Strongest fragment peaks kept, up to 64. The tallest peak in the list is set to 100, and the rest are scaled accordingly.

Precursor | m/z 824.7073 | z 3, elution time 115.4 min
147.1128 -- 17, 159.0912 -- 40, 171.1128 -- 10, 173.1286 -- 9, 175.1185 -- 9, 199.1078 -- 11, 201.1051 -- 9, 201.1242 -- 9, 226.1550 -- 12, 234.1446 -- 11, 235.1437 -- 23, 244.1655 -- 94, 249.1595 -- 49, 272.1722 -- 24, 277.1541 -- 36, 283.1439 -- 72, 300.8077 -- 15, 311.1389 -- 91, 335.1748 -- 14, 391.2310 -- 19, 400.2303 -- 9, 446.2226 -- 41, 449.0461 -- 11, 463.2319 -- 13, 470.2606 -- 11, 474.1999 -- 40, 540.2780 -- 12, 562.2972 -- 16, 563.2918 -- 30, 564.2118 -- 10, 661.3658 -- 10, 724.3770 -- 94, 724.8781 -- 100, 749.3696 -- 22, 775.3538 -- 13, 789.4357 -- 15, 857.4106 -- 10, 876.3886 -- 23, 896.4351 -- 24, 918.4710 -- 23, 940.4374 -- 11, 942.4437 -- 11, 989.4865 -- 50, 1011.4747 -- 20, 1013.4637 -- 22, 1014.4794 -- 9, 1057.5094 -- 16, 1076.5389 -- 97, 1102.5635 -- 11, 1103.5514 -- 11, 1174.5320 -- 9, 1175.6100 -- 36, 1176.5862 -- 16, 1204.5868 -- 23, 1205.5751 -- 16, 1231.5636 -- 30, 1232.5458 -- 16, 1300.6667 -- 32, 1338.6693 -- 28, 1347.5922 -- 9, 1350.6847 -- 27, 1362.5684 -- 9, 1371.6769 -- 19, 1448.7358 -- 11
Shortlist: {"GTWEKPGGEAPMGYDFWYQPR": 0.99}
Modified residues: none; Formula: C115H154N28O32S; From protein: Methanethiol oxidase (Selenbp1, Q8VIF7); Residues: 175-195; Residues the ladder does not order: G1-E4, K5-E9
Fragment ions:
147.1128 -- 17 "unassigned", 159.0912 -- 40 "imm W", 171.1128 -- 10 "unassigned", 173.1286 -- 9 "unassigned", 175.1185 -- 9 "y1", 199.1078 -- 11 "unassigned", 201.1051 -- 9 "unassigned", 201.1242 -- 9 "unassigned", 226.1550 -- 12 "unassigned", 234.1446 -- 11 "unassigned", 235.1437 -- 23 "unassigned", 244.1655 -- 94 "unassigned", 249.1595 -- 49 "unassigned", 272.1722 -- 24 "y2", 277.1541 -- 36 "unassigned", 283.1439 -- 72 "unassigned", 300.8077 -- 15 "unassigned", 311.1389 -- 91 "unassigned", 335.1748 -- 14 "unassigned", 391.2310 -- 19 "unassigned", 400.2303 -- 9 "y3", 446.2226 -- 41 "unassigned", 449.0461 -- 11 "unassigned", 463.2319 -- 13 "unassigned", 470.2606 -- 11 "unassigned", 474.1999 -- 40 "b4", 540.2780 -- 12 "unassigned", 562.2972 -- 16 "unassigned", 563.2918 -- 30 "y4", 564.2118 -- 10 "unassigned", 661.3658 -- 10 "unassigned", 724.3770 -- 94 "unassigned", 724.8781 -- 100 "unassigned", 749.3696 -- 22 "y5", 775.3538 -- 13 "unassigned", 789.4357 -- 15 "unassigned", 857.4106 -- 10 "unassigned", 876.3886 -- 23 "unassigned", 896.4351 -- 24 "y6", 918.4710 -- 23 "unassigned", 940.4374 -- 11 "unassigned", 942.4437 -- 11 "b9", 989.4865 -- 50 "unassigned", 1011.4747 -- 20 "y7", 1013.4637 -- 22 "b10", 1014.4794 -- 9 "unassigned", 1057.5094 -- 16 "unassigned", 1076.5389 -- 97 "unassigned", 1102.5635 -- 11 "unassigned", 1103.5514 -- 11 "unassigned", 1174.5320 -- 9 "y8", 1175.6100 -- 36 "unassigned", 1176.5862 -- 16 "unassigned", 1204.5868 -- 23 "unassigned", 1205.5751 -- 16 "unassigned", 1231.5636 -- 30 "y9", 1232.5458 -- 16 "unassigned", 1300.6667 -- 32 "unassigned", 1338.6693 -- 28 "unassigned", 1347.5922 -- 9 "unassigned", 1350.6847 -- 27 "unassigned", 1362.5684 -- 9 "y10", 1371.6769 -- 19 "unassigned", 1448.7358 -- 11 "unassigned"
Probably mixed in: YFYVSAEQVVQGMK [z=2] - y1 147.1128, b2 311.1389, y3 335.1748, y4 463.2319, y6 661.3658, y8 918.4710, y10 1076.5389, y11 1175.6100, y12 1338.6693

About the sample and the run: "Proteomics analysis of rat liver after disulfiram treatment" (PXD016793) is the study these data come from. The sample under study is from Rattus norvegicus. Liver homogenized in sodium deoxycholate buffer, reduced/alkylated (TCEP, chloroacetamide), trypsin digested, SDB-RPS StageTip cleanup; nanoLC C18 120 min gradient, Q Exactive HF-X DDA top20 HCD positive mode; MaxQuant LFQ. Sample details: strain: Sprague-Dawley; material: liver; treatment: disulfiram; dose: 100 mg/kg body weight; medium: standard diet; time: 12 weeks. Cleaved with trypsin. The fragmentation method was HCD.